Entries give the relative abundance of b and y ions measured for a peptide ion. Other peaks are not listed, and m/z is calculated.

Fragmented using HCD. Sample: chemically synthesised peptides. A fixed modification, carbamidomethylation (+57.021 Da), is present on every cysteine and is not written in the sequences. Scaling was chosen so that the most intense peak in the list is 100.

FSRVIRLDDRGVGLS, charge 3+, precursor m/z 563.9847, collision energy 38
106.050 : 47 (y1)
219.134 : 12 (y2)
235.108 : 12 (b2)
380.235 : 41 (b6(2+))
391.209 : 18 (b3)
490.277 : 12 (b4)
494.290 : 100 (b8(2+))
544.296 : 12 (y10(2+))
551.804 : 59 (b9(2+))
588.346 : 35 (y6)
600.838 : 18 (y11(2+))
603.361 : 12 (b5)
650.373 : 71 (y12(2+))
703.373 : 47 (y7)
736.410 : 12 (b13(2+))
818.400 : 12 (y8)
931.484 : 12 (y9)

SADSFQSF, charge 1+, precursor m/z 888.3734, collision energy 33
159.076 : 54 (b2)
166.086 : 63 (y1)
253.118 : 16 (y2)
274.103 : 100 (b3)
361.135 : 86 (b4)
381.177 : 29 (y3)
508.204 : 41 (b5)
723.294 : 9 (b7)

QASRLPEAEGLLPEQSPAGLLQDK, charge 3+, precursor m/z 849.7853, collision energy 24
262.140 : 3 (y2)
491.751 : 3 (b9(2+))
503.282 : 9 (y4)
520.262 : 49 (b10(2+))
576.804 : 57 (b11(2+))
633.346 : 23 (b12(2+))
641.836 : 100 (y12(2+))
673.388 : 6 (y6)
698.378 : 20 (y13(2+))
782.416 : 3 (b7)
841.478 : 26 (y8)
853.939 : 6 (b16(2+))
928.510 : 14 (y9)
982.495 : 6 (b9)
1039.517 : 23 (b10)
1056.568 : 6 (y10)
1152.601 : 31 (b11)
1185.611 : 6 (y11)
1265.685 : 54 (b12)
1282.664 : 91 (y12)
1395.748 : 6 (y13)

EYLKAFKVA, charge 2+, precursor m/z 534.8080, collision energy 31
189.123 : 92 (y2)
293.113 : 100 (b2)
317.218 : 26 (y3)
332.213 : 14 (y6(2+))
388.755 : 22 (y7(2+))
406.197 : 18 (b3)
464.287 : 19 (y4)
470.287 : 27 (y8(2+))
490.284 : 51 (b8(2+))
534.292 : 16 (b4)
535.324 : 79 (y5)
605.329 : 44 (b5)
663.419 : 67 (y6)
752.398 : 45 (b6)
776.503 : 46 (y7)
880.493 : 41 (b7)

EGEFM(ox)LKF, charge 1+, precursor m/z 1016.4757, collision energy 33
187.071 : 19 (b2)
294.181 : 100 (y2)
316.114 : 78 (b3)
407.265 : 33 (y3)
463.182 : 45 (b4)
554.301 : 34 (y4)
610.218 : 67 (b5)
701.369 : 24 (y5)
723.302 : 24 (b6)
851.397 : 15 (b7)

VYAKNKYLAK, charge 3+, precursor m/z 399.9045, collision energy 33
147.113 : 94 (y1)
218.150 : 90 (y2)
263.139 : 13 (b2)
331.234 : 36 (y3)
368.721 : 4 (y6(2+))
432.769 : 46 (y7(2+))
468.287 : 88 (y8(2+))
494.297 : 51 (y4)
549.819 : 58 (y9(2+))
576.314 : 3 (b5)
622.392 : 30 (y5)
736.435 : 100 (y6)
864.530 : 35 (y7)
935.567 : 20 (y8)

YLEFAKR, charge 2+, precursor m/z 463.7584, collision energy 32
175.119 : 21 (y1)
261.163 : 3 (y4(2+))
277.155 : 25 (b2)
303.214 : 4 (y2)
325.685 : 6 (y5(2+))
374.251 : 13 (y3)
382.227 : 17 (y6(2+))
406.197 : 4 (b3)
521.319 : 42 (y4)
650.362 : 100 (y5)
763.446 : 23 (y6)

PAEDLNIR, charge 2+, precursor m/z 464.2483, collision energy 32
169.097 : 48 (b2)
175.119 : 20 (y1)
288.203 : 4 (y2)
298.140 : 7 (b3)
402.246 : 8 (y3)
413.167 : 6 (b4)
515.330 : 38 (y4)
630.357 : 28 (y5)
640.294 : 3 (b6)
759.400 : 72 (y6)
830.437 : 100 (y7)

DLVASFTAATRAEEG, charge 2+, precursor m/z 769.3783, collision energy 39
229.118 : 100 (b2)
328.187 : 32 (b3)
399.224 : 8 (b4)
486.256 : 2 (b5)
561.263 : 9 (y5)
662.310 : 10 (y6)
733.348 : 19 (y7)
804.385 : 28 (y8)
905.432 : 34 (y9)
1052.501 : 22 (y10)
1139.533 : 34 (y11)
1210.570 : 31 (y12)
1309.638 : 5 (y13)

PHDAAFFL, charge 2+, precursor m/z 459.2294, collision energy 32
132.102 : 65 (y1)
235.119 : 32 (b2)
279.170 : 58 (y2)
350.146 : 38 (b3)
421.183 : 30 (b4)
492.220 : 66 (b5)
639.289 : 100 (b6)
786.357 : 11 (b7)